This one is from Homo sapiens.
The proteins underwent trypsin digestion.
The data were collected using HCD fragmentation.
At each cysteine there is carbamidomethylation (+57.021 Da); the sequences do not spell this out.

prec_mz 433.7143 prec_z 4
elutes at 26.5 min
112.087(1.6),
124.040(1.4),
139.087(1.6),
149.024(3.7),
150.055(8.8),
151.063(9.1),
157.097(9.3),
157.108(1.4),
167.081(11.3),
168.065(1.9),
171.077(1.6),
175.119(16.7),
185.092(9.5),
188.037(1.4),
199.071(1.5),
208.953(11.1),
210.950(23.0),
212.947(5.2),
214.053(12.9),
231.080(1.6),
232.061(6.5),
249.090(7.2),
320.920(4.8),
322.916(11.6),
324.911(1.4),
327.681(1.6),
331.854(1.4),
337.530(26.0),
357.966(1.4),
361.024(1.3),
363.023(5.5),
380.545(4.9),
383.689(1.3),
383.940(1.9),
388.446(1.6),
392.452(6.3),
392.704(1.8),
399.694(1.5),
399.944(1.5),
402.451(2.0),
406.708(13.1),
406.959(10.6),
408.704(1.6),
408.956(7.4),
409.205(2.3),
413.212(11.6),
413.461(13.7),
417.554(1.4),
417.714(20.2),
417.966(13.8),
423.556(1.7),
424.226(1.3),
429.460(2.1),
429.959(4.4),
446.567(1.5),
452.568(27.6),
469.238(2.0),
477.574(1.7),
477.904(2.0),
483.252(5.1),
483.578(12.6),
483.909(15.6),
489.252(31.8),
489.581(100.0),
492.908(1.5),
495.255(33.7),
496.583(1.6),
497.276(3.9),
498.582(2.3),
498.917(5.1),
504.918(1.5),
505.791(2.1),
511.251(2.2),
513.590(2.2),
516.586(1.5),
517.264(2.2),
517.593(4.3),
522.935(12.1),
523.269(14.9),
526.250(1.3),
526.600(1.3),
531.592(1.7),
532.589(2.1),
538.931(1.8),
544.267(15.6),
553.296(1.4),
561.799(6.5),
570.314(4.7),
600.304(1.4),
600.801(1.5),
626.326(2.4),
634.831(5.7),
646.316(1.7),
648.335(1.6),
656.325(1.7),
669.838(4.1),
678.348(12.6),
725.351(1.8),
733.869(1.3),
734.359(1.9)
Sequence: TM(ox)QSEETRVWHRR
Confidence: 0.99
Modified residues: oxidation on M2 | Precursor mass error: +0.6 ppm | Backbone bonds with an ion: 8 of 12 | Protein's organism: Homo sapiens | Measured neutral mass: 1730.828 Da
Peak assignments:
112.087: imm R-NH3
157.108: y1-H2O
175.119: y1
185.092: b2-CH4SO
231.080: b2-H2O
249.090: b2
327.681: y4++
337.530: y7+++
380.545: y8+++
417.714: parent-CH4SO++++
417.966: parent-CH4SO++++ M+1
423.556: y9+++
429.460: parent-NH3++++
452.568: y10+++
495.255: y11+++
497.276: y7-NH3++
505.791: y7++
544.267: y12+++
561.799: y8-NH3++
570.314: y8++
626.326: y9-NH3++
634.831: y9++
669.838: y10-NH3++
678.348: y10++
733.869: y11-NH3++